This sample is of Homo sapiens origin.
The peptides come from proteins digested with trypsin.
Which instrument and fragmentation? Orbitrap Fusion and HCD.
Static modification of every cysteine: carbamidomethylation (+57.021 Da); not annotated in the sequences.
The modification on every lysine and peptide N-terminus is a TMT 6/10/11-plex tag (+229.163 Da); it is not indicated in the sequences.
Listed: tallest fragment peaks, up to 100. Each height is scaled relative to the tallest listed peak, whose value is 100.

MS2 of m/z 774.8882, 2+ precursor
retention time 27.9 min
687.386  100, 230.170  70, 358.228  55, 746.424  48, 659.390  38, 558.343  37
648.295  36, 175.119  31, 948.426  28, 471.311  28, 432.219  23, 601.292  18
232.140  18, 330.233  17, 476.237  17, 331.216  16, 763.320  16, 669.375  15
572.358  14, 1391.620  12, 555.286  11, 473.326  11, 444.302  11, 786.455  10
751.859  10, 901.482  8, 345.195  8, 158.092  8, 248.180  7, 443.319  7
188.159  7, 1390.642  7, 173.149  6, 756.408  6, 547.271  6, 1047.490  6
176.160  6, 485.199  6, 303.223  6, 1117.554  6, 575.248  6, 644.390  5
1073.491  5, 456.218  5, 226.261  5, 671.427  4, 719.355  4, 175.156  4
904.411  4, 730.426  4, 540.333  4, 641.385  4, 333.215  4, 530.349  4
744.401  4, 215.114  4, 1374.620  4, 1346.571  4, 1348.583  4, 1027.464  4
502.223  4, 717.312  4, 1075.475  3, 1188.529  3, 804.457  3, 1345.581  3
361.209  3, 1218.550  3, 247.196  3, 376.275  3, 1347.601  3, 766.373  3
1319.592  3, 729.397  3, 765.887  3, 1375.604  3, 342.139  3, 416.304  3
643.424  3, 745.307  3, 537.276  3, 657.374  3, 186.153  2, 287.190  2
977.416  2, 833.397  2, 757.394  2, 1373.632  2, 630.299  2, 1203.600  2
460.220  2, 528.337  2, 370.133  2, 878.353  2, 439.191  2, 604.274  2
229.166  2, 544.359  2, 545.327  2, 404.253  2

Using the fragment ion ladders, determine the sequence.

At charge 2+, a precursor m/z of 774.8882 gives a neutral mass of 1547.762 Da.

y ions: C-terminus first, starting mass water plus a proton (19.018):
y1 175.119: +156.101 = R
y2 232.140: +57.021 = G
y4 432.219: +200.079 = possibly A + E
y6 648.295: +216.076 = possibly D + T, or E + S
y7 763.320: +115.025 = a gap consistent with D
y8 878.353: +115.033 = D
y9 977.416: +99.063 = V
y11 1218.550: +241.134 = possibly L/I + Q
Subtracting the last y ion from MH+: 330.22 = T with the terminal +229.16

b series, N-terminal end first, starting from the mass of a proton (1.007):
b1 331.216: +330.209 = T with the terminal +229.16
b2 444.302: +113.086 = L/I
b3 572.358: +128.056 = Q
b4 671.427: +99.069 = V
b5 786.455: +115.028 = D
b6 901.482: +115.027 = a gap consistent with D
b8 1117.554: +216.072 = possibly D + T, or E + S

Combined: TLQVD<115.027><216.072><200.079>GR. These steps give only the mass of each gap. Leu and Ile weigh the same, so both are written L.

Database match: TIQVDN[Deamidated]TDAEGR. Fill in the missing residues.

N[Deamidated] weighs 115.027, for the gap of 115.027.
TD weighs 216.075, for the gap of 216.072.
AE weighs 200.080, for the gap of 200.079.
Total: 1547.763 Da calculated, 1547.762 Da from the precursor.

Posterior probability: 99%
Interpreted peaks: 158.092 y1-NH3 | 175.119 y1 | 215.114 y2-NH3 | 230.170 whole tag | 232.140 y2 | 303.223 a1 | 331.216 b1 | 416.304 a2 | 432.219 y4 | 444.302 b2 | 544.359 a3 | 572.358 b3 | 648.295 y6 | 671.427 b4 | 745.307 y7-H2O | 763.320 y7 | 765.887 prec-H2O^2 | 766.373 prec-NH3^2 | 786.455 b5 | 878.353 y8 | 901.482 b6 | 977.416 y9 | 1117.554 b8 | 1218.550 y11